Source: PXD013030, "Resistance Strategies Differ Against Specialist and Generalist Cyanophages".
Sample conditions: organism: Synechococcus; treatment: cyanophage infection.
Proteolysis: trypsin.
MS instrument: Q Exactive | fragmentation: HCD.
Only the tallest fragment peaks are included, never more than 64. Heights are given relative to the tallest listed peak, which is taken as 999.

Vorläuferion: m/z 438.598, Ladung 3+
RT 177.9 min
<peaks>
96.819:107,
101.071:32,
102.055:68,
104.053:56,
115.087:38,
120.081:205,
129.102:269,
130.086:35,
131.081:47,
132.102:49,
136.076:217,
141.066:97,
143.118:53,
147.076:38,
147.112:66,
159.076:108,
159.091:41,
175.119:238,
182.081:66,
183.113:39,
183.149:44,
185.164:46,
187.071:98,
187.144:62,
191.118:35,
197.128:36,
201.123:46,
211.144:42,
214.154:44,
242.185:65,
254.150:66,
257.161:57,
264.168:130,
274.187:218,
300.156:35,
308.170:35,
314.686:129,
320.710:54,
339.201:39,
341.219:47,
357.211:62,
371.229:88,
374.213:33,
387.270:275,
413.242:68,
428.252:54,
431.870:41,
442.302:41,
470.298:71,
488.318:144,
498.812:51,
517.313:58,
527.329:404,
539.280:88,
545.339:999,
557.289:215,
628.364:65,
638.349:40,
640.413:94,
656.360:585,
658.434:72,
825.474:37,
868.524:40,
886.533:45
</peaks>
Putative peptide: ADLKEVIGTIVR
Confidence in the match: very high, 99%
Lower-ranked matches: none
Modifications: none
Calculated mass: 1312.7715 Da
Bonds covered: 10 of 11
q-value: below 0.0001
Observed mass: 1312.772 Da
Peak annotations:
m/z 545.339: y5
m/z 656.360: b6
m/z 527.329: y5-H2O
m/z 387.270: y3
m/z 175.119: y1
m/z 274.187: y2
m/z 557.289: b5
m/z 488.318: y4
m/z 264.168: y5-H2O^2+
m/z 159.076: a2
m/z 187.071: b2
m/z 640.413: y6-H2O
m/z 539.280: b5-H2O
m/z 371.229: int LKE
m/z 470.298: int LKEV
m/z 102.055: E immonium
m/z 628.364: a6
m/z 242.185: int LK
m/z 357.211: int DLK
m/z 257.161: y2-NH3
m/z 428.252: b4
m/z 320.710: y6-H2O^2+
m/z 498.812: y9-H2O^2+
m/z 886.533: y8
m/z 868.524: y8-H2O
m/z 638.349: b6-H2O
m/z 300.156: b3